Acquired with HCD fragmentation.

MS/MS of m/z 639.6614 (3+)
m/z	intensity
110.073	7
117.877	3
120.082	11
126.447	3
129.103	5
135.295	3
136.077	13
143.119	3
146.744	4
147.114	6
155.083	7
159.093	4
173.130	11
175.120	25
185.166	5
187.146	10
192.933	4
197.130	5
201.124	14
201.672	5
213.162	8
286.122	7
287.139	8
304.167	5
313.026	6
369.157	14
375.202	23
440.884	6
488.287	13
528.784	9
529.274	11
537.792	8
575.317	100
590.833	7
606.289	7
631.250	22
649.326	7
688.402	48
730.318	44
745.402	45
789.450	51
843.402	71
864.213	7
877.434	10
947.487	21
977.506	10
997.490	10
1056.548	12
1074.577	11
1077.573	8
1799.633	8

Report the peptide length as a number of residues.
18 residues long.

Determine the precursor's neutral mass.
1915.962 Da = 3 × (m/z − 1.00728).

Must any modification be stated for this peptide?
No, none.

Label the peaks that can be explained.
y1 (175.120) | y2 (304.167) | y3 (375.202) | y4 (488.287) | y5 (575.317) | y6 (688.402) | y7 (789.450) | y9 (977.506) | y10 (1074.577) | y10^2 (537.792) | b6 (631.250) | b7 (730.318) | b8 (843.402) | b10 (997.490) | y2-17 (287.139) | y10-18 (1056.548) | y10-18^2 (528.784) | y10-17^2 (529.274) | b12-18^2 (606.289) | internal-PG (155.083) | internal-LS-28 (173.130) | internal-VL-28 (185.166) | internal-LS (201.124) | internal-VL (213.162) | internal-PGM (286.122) | imm H (110.073) | imm Y (136.077)

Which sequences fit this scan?
- GASDHYVLPGMTLSLAER [secure]